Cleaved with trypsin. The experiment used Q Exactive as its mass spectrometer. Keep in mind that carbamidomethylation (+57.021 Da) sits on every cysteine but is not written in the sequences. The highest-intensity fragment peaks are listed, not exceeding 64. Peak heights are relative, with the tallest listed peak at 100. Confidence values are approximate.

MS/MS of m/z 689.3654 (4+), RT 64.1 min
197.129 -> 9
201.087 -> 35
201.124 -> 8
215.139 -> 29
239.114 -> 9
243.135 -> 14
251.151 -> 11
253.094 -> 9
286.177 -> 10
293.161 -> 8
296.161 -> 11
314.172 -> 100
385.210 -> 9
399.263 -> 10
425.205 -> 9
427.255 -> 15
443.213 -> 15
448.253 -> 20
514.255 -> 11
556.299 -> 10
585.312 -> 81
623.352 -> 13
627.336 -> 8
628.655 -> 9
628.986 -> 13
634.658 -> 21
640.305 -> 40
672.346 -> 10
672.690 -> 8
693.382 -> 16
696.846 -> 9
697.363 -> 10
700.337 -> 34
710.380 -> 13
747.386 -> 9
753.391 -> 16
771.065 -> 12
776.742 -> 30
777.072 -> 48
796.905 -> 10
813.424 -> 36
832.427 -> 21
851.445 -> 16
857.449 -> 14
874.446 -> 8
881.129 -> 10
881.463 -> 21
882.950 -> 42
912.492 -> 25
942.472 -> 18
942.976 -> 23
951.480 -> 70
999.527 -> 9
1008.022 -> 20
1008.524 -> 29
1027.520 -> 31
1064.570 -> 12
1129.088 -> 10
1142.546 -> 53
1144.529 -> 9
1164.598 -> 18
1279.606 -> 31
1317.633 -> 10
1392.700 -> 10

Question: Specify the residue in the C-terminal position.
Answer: Residue: arginine (R).

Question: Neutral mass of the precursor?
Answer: The expression (m/z − 1.00728) × 4 evaluates to 2753.432 Da.

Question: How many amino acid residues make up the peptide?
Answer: Residues: 25.

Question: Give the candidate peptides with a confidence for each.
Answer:
* LAEIAELIHTASLLHDDVIDHSVSR | 0.99

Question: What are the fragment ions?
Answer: 201.09 = internal AE; 201.12 = internal SL; 215.14 = internal EI-CO; 239.11 = internal HT; 243.14 = internal EI; 251.15 = internal IH; 253.09 = internal HD; 286.18 = a3; 293.16 = y5++; 296.16 = b3-H2O; 314.17 = b3; 385.21 = internal AEIA; 399.26 = a4; 427.26 = b4; 443.21 = internal EIAE; 448.25 = y4; 585.31 = y5; 627.34 = b6; 634.66 = y17+++; 640.31 = y11++; 672.35 = y18+++; 696.85 = y12++; 700.34 = y6; 753.39 = y13++; 776.74 = y21+++; 777.07 = y21+++ iso1; 796.91 = y14++; 813.42 = y7; 832.43 = y15++; 857.45 = y23+++; 874.45 = y16-NH3++; 881.13 = y24+++; 881.46 = y24+++ iso1; 882.95 = y16++; 912.49 = y8; 942.47 = y17-H2O++; 942.98 = y17-NH3++; 951.48 = y17++; 1008.02 = y18++; 1008.52 = y18++ iso1; 1027.52 = y9; 1064.57 = y19++; 1129.09 = y20++; 1142.55 = y10; 1164.60 = y21++; 1279.61 = y11; 1392.70 = y12

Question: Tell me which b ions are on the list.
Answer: b3, b4 and b6.

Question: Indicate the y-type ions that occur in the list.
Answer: y4, y5, y6, y7, y8, y9, y10, y11, y12, y13, y14, y15, y16, y17, y18, y19, y20, y21, y23 and y24.